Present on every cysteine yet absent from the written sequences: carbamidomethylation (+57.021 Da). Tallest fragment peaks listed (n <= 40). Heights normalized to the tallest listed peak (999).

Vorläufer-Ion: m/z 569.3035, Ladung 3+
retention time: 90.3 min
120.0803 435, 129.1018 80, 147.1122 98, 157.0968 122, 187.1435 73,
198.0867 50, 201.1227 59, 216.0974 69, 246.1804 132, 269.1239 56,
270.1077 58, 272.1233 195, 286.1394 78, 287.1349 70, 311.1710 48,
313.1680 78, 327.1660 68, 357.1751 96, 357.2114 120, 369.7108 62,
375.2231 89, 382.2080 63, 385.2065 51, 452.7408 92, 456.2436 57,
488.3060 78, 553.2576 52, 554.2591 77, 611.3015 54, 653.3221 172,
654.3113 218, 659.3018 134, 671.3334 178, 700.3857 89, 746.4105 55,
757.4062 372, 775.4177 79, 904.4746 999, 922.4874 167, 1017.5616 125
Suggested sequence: VGDLANTIFGTEIEVK
Reliability: 99%
Mods: none; Formula: C76H124N18O26; Theoretical neutral mass: 1704.8934 Da; Bonds covered: 11 of 15; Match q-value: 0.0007; From protein: Uncharacterized protein (NVIE_016740, A0A060HS03); Measured neutral mass: 1704.889 Da; Stretches of unproven order: V1-G2, N6-T7, G10-E12
Peaks accounted for: 120.0803 [immonium F] | 129.1018 [a2] | 147.1122 [y1] | 157.0968 [b2] | 198.0867 [internal NT-H2O] | 216.0974 [internal NT] | 246.1804 [y2] | 269.1239 [internal ANT-H2O] | 272.1233 [b3] | 286.1394 [internal GDL] | 287.1349 [internal ANT] | 357.1751 [internal GDLA] | 357.2114 [y3-H2O] | 375.2231 [y3] | 385.2065 [b4] | 452.7408 [y8-H2O 2+] | 456.2436 [b5] | 488.3060 [y4] | 553.2576 [b6-NH3] | 653.3221 [b7-H2O] | 654.3113 [b7-NH3] | 671.3334 [b7] | 700.3857 [y6-H2O] | 757.4062 [y7-H2O] | 775.4177 [y7] | 904.4746 [y8-H2O] | 922.4874 [y8] | 1017.5616 [y9-H2O]

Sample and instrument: This sample is of Nitrososphaera viennensis EN76 origin. Sample details: strain: EN76; material: membrane protein complex (ammonia monooxygenase band); treatment: DSSO cross-linking; medium: freshwater medium with ammonium chloride and pyruvate, continuous culture; extract: DDM membrane extract, BN-PAGE band 7. Protease for the digest: trypsin. Recorded with HCD fragmentation (instrument: Q Exactive HF).